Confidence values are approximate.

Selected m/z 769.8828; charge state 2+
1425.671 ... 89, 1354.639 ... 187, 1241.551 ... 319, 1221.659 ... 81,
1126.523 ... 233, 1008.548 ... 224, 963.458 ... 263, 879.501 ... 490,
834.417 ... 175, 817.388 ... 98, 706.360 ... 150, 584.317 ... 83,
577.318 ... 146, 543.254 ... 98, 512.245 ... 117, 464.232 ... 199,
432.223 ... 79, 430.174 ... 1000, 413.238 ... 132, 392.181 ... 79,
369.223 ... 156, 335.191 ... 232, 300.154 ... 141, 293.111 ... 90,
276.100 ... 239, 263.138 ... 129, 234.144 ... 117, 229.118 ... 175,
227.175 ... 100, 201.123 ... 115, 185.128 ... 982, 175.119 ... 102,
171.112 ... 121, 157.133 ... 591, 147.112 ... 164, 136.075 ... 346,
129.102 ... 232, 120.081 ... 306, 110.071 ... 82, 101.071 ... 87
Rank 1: IALDYEQELETSK (confidence 99%)
PTMs: none
Calculated monoisotopic mass: 1537.7512 Da
Intensity explained: 61%
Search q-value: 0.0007
Protein match: Actin-12 (ACT12, P53497)
Location: 221-233
Protein's organism: Arabidopsis thaliana
Peaks accounted for: 101.071: immonium Q, 129.102: y1-H2O, 136.075: immonium Y, 147.112: y1, 157.133: a2, 185.128: b2, 201.123: int. LD-CO, 229.118: int. LD, 234.144: y2, 293.111: int. YE, 300.154: int. ALD, 335.191: y3, 392.181: int. LDY, 413.238: b4, 464.232: y4, 577.318: y5, 706.360: y6, 817.388: y7-NH3, 834.417: y7, 963.458: y8, 1126.523: y9, 1241.551: y10, 1354.639: y11, 1425.671: y12

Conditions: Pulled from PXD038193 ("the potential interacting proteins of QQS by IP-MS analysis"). Sample species: Arabidopsis thaliana. The study looks for proteins that interact with QQS in Arabidopsis anthers at flower stages 12-15. Anthers from plants overexpressing tagged QQS (35S:QQS-Flag or 35S:QQS-GFP) and from wild type were immunoprecipitated with anti-FLAG or anti-GFP and analysed by MS. Wild type serves as the background control for each tag. Sample details: material: anthers; time: flower stage 12-15; genotype: QQS overexpression (35S:QQS-Flag); extract: anti-FLAG immunoprecipitation. Enzymatic digestion was performed using trypsin. Fragmentation by HCD; spectra measured on LTQ.